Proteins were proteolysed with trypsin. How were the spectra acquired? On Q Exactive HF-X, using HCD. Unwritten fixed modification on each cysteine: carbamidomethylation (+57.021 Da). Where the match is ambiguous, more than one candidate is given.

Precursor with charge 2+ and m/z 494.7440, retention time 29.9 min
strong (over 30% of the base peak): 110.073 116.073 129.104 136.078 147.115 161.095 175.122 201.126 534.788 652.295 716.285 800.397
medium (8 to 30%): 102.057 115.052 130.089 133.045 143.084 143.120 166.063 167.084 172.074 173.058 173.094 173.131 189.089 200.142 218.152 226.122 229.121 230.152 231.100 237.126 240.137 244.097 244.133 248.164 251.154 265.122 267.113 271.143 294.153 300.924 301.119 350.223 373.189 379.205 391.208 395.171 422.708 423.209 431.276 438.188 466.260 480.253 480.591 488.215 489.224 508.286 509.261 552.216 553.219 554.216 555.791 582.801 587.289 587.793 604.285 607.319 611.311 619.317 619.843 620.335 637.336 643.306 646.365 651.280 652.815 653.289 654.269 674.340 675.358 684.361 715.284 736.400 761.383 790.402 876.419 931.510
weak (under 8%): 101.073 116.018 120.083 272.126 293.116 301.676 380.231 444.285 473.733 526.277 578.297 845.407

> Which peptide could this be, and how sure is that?
STYETIM[+15.9949]K
Match confidence: fairly high, 95%

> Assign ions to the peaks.
Imm-E 102.057
y1-H2O 129.104
y1-NH3 130.089
Imm-Y 136.078
y1 147.115
a2 161.095
b2 189.089
y2-CH4SO 230.152
y2 294.153
y4-CH4SO 444.285
y4 508.286
y5-H2O 619.317
y5 637.336
y6-CH4SO 736.400
y6 800.397

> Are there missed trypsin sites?
No missed sites.